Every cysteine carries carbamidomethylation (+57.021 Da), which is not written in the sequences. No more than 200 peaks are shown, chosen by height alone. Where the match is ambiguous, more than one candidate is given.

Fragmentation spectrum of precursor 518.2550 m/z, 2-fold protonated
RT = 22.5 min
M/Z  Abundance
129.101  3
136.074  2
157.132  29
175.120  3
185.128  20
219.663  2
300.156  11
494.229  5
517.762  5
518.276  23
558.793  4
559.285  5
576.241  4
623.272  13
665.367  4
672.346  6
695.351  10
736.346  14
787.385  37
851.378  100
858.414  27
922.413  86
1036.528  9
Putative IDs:
1) IADLEM(ox)AEK, probability 0.99
PTMs: oxidation on M6
Molecular formula: C43H74N10O17S
Precursor mass error: +0.0 ppm
Intensity explained: 82%
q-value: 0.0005
From protein: T-complex protein 1 subunit beta (CCT2, Q9W392)
Protein's organism: Drosophila melanogaster
Observed mass: 1034.495 Da
Fragment ions: 494.229 -> y4, 623.272 -> y5, 736.346 -> y6, 851.378 -> y7, 922.413 -> y8, 185.128 -> b2, 300.156 -> b3, 129.101 -> y1-H2O, 787.385 -> y7-CH4SO, 858.414 -> y8-CH4SO, 157.132 -> a2

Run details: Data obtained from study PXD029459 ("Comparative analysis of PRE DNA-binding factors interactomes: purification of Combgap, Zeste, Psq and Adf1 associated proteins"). Sample origin: Drosophila melanogaster. Recorded for this sample: strain: S2 cells; material: nuclear extract; extract: immunoprecipitation eluate. Proteolysis was carried out with trypsin. Instrument: Orbitrap Fusion Lumos.